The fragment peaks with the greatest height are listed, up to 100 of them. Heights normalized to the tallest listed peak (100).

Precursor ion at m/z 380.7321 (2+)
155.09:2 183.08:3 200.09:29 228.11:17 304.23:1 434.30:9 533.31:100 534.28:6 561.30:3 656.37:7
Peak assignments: 533.31 = y5 | 200.09 = a2 | 228.11 = b2 | 434.30 = y4 | 534.28 = y5 13C
Likeliest peptide: NIVTSVK
Match confidence: probable
Modifications: none; Theoretical neutral mass: 759.4491 Da; Intensity explained: 91%; Bond coverage: 2 of 6; Protein match: Chemotaxis protein (B9G79_03480, A0A1Z3N5E6); Taxon: Bdellovibrio bacteriovorus

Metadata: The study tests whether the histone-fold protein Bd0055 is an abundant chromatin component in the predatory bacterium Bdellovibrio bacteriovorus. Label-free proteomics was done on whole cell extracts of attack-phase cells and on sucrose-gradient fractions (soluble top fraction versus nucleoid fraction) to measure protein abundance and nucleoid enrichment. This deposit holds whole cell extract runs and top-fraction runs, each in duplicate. Sample details: organism: Bdellovibrio bacteriovorus; material: cells; extract: sucrose gradient top fraction (soluble cytosolic proteins); method: LTQ Orbitrap Velos, CID, 120 min stepped gradient. Enzymatic digestion was performed using trypsin. Ion dissociation was performed by CID. Low-resolution MS/MS; allow 0.5 m/z on fragment masses.